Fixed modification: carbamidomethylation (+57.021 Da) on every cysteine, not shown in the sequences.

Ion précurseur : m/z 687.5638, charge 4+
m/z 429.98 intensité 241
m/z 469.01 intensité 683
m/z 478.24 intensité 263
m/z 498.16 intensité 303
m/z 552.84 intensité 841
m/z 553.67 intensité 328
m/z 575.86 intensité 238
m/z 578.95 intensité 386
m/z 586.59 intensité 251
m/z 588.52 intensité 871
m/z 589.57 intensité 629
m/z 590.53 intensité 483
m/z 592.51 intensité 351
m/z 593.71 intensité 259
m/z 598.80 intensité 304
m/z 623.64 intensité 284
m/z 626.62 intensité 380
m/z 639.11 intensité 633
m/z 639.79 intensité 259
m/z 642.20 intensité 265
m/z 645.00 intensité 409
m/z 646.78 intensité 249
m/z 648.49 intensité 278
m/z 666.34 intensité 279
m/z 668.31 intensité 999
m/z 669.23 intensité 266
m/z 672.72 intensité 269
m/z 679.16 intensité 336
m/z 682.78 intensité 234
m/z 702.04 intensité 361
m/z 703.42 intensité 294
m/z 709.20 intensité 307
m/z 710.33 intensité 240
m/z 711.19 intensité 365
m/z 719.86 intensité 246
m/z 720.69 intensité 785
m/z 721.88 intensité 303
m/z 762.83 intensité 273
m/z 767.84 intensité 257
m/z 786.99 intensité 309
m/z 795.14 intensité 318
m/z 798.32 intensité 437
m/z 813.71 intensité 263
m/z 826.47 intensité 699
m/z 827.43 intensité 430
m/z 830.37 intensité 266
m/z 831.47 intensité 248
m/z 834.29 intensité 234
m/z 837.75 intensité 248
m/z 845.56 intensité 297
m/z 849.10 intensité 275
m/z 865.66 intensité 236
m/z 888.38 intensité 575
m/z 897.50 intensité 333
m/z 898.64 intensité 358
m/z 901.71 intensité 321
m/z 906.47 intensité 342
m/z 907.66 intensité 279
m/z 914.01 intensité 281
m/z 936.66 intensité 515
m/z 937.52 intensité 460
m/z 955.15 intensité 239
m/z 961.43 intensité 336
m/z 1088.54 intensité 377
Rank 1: KPGHGIADCPAALENQDM[Oxidation]GTGICYR 90%
Modified residues: oxidation on M18; Elemental formula: C113H179N35O39S3; Precursor mass error: -0.0 ppm; Explained intensity: 35%; Backbone bonds with an ion: 9 of 24; Protein: Zinc finger CCHC domain-containing protein 9 (ZCCHC9, Q8N567); Location: 135-159; Organism: Homo sapiens; Measured neutral mass: 2746.226 Da; Stretches of unproven order: K1-C9, P10-A11, E14-Q16, G19-T20, G21-I22, C23-R25
Annotated peaks:
* 668.31 = y5
* 588.52 = b12²⁺
* 552.84 = b11²⁺
* 826.47 = y7
* 469.01 = b9²⁺
* 888.38 = b17²⁺
* 936.66 = b9
* 827.43 = y7+i
* 645.00 = b13²⁺
* 1088.54 = y9
* 906.47 = y16²⁺
* 961.43 = b18²⁺
* 786.99 = y13²⁺
* 498.16 = y3
* 669.23 = y5+i
* 830.37 = b16²⁺

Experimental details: The analysed material came from Homo sapiens. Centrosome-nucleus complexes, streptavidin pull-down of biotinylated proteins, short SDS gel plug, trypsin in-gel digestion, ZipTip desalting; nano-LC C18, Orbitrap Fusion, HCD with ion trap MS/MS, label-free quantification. The sample: strain: HEK293 Flp-In T-REx; material: centrosome-nucleus complexes; extract: streptavidin pull-down (BioID). The proteins had been digested by trypsin. The spectra come from Orbitrap Fusion, and fragmentation was by CID. MS2 resolution: low (0.5 m/z tolerance).